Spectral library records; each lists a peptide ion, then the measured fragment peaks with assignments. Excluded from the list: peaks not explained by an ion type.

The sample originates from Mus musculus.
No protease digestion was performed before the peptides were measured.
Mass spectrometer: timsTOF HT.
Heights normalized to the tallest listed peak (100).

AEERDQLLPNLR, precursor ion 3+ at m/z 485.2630
• 250.154(5) "y4²⁺"
• 288.198(2) "y2"
• 402.247(8) "y3"
• 499.298(100) "y4"
• 612.382(15) "y5"
• 627.349(14) "y10²⁺"
• 682.867(2) "y11-H2O²⁺"
• 691.880(2) "y11²⁺"
• 725.474(2) "y6"
• 729.319(30) "b6"
• 814.406(3) "a7"
• 842.400(33) "b7"
Certainty: firm